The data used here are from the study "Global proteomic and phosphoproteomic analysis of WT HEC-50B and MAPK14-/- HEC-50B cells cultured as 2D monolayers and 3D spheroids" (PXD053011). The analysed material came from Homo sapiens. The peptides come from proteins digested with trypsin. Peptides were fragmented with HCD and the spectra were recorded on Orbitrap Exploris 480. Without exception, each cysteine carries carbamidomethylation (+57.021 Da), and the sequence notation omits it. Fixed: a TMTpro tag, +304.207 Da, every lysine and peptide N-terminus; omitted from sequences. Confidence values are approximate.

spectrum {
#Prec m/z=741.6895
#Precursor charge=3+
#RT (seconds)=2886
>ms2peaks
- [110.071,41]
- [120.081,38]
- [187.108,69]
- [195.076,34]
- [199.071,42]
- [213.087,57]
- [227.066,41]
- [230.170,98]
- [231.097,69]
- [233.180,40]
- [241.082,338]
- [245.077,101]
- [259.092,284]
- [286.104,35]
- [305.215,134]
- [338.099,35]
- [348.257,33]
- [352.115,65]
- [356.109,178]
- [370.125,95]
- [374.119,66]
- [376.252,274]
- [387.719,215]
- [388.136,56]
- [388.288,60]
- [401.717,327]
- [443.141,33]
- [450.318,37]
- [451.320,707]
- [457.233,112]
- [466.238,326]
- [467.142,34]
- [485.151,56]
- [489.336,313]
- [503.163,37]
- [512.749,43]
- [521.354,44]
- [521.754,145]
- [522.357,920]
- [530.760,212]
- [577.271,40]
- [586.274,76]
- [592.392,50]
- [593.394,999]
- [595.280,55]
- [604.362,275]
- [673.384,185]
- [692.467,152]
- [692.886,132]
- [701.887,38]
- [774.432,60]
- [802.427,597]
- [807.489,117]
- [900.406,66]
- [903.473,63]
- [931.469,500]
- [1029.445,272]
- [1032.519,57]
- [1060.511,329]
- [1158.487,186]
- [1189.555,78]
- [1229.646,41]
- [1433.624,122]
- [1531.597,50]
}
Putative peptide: ALDS(+79.97)EEEEEDVAAK - firm
Mods: phosphorylation on S4
Elemental formula: C78[13C]14H150N17[15N]4O39P
Calculated monoisotopic mass: 2222.0488 Da
Mass error: -1.0 ppm
Bonds covered: 11 of 13
Neutral mass: 2222.047 Da
Specificity: one end was not made by the enzyme
Interpreted peaks:
ion	m/z
y3	593.394
y2	522.357
y1	451.320
b5-H3PO4	802.427
b6-H3PO4	931.469
int. EE-H2O	241.082
b7-H3PO4	1060.511
b2	489.336
int. EE	259.092
b3	604.362
b1	376.252
b6	1029.445
b7	1158.487
b4-H3PO4	673.384
int. EED-H2O	356.109
y4	692.467
intact tag	305.215
b10-H3PO4	1433.624
y5	807.489
int. ED	245.077
int. EEE-H2O	370.125
b8-H3PO4	1189.555
int. EE-CO	231.097
b5	900.406
int. EED	374.119
int. EEE	388.136
b10	1531.597
int. ED-H2O	227.066
int. EEED	503.163
a1	348.257